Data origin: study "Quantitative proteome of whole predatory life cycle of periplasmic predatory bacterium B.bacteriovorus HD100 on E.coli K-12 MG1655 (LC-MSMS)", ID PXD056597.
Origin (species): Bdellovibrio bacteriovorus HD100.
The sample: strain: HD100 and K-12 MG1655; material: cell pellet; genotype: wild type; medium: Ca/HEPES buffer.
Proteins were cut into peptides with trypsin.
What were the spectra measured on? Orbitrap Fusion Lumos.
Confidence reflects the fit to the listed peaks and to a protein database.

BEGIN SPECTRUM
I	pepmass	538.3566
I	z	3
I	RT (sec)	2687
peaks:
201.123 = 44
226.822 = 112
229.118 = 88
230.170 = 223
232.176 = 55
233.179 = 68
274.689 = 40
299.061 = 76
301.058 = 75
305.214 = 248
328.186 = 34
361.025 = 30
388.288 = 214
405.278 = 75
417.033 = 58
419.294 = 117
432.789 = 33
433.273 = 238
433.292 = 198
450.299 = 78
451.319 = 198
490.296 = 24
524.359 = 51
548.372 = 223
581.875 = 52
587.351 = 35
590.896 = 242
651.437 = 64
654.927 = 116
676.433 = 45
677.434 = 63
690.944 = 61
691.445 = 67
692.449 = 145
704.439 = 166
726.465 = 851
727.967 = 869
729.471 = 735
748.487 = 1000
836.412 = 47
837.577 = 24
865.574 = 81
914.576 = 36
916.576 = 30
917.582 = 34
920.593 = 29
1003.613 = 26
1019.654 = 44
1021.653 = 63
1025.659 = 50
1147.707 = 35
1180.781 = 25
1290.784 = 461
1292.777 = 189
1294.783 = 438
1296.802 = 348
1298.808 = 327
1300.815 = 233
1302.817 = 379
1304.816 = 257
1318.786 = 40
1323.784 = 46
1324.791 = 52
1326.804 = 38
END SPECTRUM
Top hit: [TMTpro]-GAK[TMTpro]ISPK[TMTpro]
ID confidence: 90%
Modifications: a TMTpro tag on the N-terminus, a TMTpro tag on K3 and a TMTpro tag on K7 | Formula: C55[13C]21H132N12[15N]6O18 | Mass error: -0.9 ppm | Matched intensity: 25% | Cleavages seen: 4 of 6 | Protein: Phytase-like domain-containing protein (AZI86_03365, A0A150WP26) | Protein positions: 260-266 | Protein's organism: Bdellovibrio bacteriovorus | Measured neutral mass: 1612.048 Da | Order taken from the database: G1-A2, I4-S5
Ions assigned: y2++ at 274.69; tag ion at 305.21; a2+ at 405.28; b2+ at 433.27; b3++ at 433.29; y1+ at 451.32; y2+ at 548.37; b6++ at 581.88; y5++ at 590.90; y4+ at 748.49; a3+ at 837.58; b3+ at 865.57; y5+ at 1180.78